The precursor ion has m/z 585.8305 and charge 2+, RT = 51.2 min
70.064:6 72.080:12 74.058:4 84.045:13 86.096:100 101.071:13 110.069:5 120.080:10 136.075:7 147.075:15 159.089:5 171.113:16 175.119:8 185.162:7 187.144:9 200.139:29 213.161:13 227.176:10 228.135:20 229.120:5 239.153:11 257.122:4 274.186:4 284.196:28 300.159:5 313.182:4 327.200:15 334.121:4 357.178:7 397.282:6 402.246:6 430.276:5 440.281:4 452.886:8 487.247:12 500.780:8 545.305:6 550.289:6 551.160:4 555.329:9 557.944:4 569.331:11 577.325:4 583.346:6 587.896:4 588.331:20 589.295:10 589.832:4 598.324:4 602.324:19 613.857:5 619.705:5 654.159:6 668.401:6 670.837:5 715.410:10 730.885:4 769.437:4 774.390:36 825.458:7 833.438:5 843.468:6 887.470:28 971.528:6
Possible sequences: {"GLLLGEWINR": "99%"}
PTMs: none
Molecular formula: C54H87N15O14
Monoisotopic mass: 1169.6557 Da
Precursor mass error: -7.9 ppm
Share of listed intensity explained: 51%
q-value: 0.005
Protein match: Particulate methane monooxygenase, A subunit (pmoA, G4SZ63)
Protein positions: 95-104
Species: Methylotuvimicrobium alcaliphilum
Precursor neutral mass: 1169.646 Da
Residues the ladder does not order: G1-L2, G5-E6, I8-N9
Peak labels: imm E-H2O 84.045 | imm L/I 86.096 | imm W 159.089 | b2 171.113 | y1 175.119 | internal-IN-CO 200.139 | internal-LL 227.176 | internal-IN 228.135 | b3 284.196 | b4 397.282 | y3 402.246 | y8^2 500.780 | prec-NH3^2 577.325 | b6 583.346 | y4 588.331 | b7 769.437 | y6 774.390 | y7 887.470

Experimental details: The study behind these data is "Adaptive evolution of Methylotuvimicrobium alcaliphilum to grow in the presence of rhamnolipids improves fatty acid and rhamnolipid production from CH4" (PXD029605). The biological material was derived from Methylotuvimicrobium alcaliphilum 20Z. Recorded for this sample: material: cells; medium: Pi medium with methane. Proteins were digested with trypsin. For these measurements the instrument was 6550 iFunnel Q-TOF LC/MS.